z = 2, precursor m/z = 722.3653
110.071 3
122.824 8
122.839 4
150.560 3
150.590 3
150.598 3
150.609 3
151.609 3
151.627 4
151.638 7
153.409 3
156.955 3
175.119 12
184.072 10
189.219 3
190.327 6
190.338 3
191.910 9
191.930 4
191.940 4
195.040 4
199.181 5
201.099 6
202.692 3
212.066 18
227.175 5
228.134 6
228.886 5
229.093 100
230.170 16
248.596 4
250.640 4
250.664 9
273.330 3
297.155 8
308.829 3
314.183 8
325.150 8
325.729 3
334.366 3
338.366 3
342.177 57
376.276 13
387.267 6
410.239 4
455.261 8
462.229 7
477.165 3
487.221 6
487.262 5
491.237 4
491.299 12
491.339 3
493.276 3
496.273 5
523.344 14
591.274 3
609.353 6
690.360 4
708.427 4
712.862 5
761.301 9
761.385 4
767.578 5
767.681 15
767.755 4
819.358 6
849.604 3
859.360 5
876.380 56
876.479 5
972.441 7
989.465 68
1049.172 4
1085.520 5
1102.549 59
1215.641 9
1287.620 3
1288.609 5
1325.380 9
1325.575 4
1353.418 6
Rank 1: NNIILGNNETGER
How sure: high, 99%
Modifications: none; Formula: C58H98N20O23; Precursor mass error: +3.2 ppm; Matched intensity: 58%; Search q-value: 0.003; Species: Lacticaseibacillus rhamnosus; Neutral mass: 1442.716 Da; Residues the ladder does not order: T10-E12
Matched peaks: 175.119 is y1+; 462.229 is y4+; 591.274 is y5+; 819.358 is y7+; 876.380 is y8+; 989.465 is y9+; 1102.549 is y10+; 1215.641 is y11+; 229.093 is b2+; 342.177 is b3+; 455.261 is b4+; 859.360 is y8-NH3+; 972.441 is y9-NH3+; 1085.520 is y10-NH3+; 212.066 is b2-NH3+; 325.150 is b3-NH3+; 201.099 is a2+; 314.183 is a3+; 199.181 is internal II-CO; 227.175 is internal II; 228.134 is internal NI

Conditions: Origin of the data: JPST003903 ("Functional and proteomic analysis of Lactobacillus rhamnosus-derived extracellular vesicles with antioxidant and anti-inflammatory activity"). Origin (species): Lacticaseibacillus rhamnosus. Conditions of this sample: strain: BS-Pro-8 (KCTC 15876BP); material: bacterial vesicles (extracellular vesicles and cell-derived vesicles, pooled); method: TMT 6-plex, nano-LC C18, Orbitrap Exploris 480; tmt channels: extracellular vesicles and cell-derived vesicles. Peptides were generated by digestion with trypsin. Fragmentation method: HCD.